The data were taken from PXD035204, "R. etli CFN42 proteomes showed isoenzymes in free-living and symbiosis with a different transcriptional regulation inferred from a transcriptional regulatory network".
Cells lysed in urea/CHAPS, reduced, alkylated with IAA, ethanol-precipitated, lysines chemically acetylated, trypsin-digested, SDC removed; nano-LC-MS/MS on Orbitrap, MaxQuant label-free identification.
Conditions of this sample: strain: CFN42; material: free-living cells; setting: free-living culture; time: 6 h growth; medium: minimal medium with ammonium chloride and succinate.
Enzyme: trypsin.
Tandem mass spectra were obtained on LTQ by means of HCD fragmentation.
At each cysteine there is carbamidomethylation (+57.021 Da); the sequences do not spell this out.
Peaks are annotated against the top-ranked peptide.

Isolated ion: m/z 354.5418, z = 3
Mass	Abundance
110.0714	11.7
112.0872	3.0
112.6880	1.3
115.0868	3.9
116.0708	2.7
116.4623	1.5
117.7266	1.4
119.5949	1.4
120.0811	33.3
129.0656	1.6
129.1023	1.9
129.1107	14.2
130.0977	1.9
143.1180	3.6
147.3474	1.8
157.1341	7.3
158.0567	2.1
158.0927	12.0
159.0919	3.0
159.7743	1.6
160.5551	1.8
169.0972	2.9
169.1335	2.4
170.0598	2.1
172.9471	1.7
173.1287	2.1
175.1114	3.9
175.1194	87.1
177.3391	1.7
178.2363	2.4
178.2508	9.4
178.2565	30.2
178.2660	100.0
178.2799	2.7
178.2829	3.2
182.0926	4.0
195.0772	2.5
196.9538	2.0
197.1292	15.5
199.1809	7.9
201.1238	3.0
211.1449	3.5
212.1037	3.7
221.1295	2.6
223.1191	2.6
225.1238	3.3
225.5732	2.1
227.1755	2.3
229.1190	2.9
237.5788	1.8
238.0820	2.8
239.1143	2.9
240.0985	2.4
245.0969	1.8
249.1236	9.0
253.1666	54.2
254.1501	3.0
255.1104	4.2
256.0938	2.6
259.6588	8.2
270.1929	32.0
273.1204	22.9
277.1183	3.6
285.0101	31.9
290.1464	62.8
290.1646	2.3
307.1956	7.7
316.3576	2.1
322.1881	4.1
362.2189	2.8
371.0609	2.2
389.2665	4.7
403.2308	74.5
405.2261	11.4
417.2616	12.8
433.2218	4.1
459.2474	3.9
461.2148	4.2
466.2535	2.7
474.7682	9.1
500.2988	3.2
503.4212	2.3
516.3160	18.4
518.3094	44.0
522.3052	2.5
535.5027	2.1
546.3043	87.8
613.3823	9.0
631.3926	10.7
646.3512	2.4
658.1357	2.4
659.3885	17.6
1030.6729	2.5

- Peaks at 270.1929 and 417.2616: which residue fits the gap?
  The gap equals 147.0687 and corresponds to phenylalanine (F), which has a residue mass of 147.0684.

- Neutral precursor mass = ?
  Neutral mass = 3 × (m/z − 1.00728) = 1060.604 Da.

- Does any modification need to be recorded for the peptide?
  None.

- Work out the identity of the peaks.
  y1 (175.1194); y2 (290.1464); y3 (403.2308); y4 (516.3160); y7^2 (474.7682); b2 (270.1929); b3 (417.2616); b4 (546.3043); b5 (659.3885); y1-NH3 (158.0927); y2-NH3 (273.1204); y7-NH3^2 (466.2535); b2-NH3 (253.1666); a3 (389.2665); a4 (518.3094); a5 (631.3926); int. LI-CO (199.1809); int. ID-CO (201.1238); int. LI (227.1755); int. ID (229.1190); int. FE-CO (249.1236); int. FE (277.1183); int. RFE (433.2218); immonium R-NH3 (112.0872); immonium F (120.0811)

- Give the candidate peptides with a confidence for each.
  IRFELIDR, 99%